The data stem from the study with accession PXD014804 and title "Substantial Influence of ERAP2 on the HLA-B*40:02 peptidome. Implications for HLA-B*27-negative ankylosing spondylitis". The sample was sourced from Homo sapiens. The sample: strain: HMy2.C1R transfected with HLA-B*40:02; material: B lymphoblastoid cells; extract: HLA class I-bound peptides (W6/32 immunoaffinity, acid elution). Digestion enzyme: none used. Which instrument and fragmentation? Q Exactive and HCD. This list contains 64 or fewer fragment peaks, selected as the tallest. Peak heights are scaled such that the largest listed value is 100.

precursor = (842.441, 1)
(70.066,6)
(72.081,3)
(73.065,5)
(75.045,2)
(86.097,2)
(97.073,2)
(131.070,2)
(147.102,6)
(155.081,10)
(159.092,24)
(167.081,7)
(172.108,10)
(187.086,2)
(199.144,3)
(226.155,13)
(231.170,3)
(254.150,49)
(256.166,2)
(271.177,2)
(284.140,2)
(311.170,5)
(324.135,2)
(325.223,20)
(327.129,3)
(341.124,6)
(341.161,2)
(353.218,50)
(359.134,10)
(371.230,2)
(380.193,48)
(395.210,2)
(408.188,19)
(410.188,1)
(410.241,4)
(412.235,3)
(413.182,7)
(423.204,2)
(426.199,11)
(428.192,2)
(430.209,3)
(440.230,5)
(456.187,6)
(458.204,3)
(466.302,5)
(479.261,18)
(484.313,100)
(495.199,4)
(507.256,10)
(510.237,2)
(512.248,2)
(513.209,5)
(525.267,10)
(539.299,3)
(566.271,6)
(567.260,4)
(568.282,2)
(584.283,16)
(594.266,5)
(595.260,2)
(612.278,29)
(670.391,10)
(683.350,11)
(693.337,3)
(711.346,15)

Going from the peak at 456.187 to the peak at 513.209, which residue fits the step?
With a residue mass of 57.021, glycine (G) matches the gap of 57.022.

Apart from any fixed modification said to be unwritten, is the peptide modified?
No, there is none to report.

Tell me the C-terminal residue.
Residue: leucine or isoleucine (L/I).

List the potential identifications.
{"GDWPGVVL": 0.99}

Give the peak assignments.
y5	484.313
int PGVV	353.218
int PGV	254.150
b6	612.278
immonium W	159.092
a6	584.283
b7	711.346
a7	683.350
y6	670.391
b3	359.134
b4	456.187
immonium P	70.066
b6-H2O	594.266
b5	513.209
int WPGV	440.230
b5-H2O	495.199
immonium V	72.081
y2	231.170
b7-H2O	693.337
int WPG	341.161
a4	428.192
immonium L/I	86.097
int GVV	256.166

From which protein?
Prolyl 3-hydroxylase 1 (P3H1, Q32P28), residues 49 to 56.

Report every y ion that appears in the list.
y2, y5 and y6.

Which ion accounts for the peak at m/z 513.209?
Assignment for m/z 513.209: b5, i.e. the first 5 residues (GDWPG), charge 1+.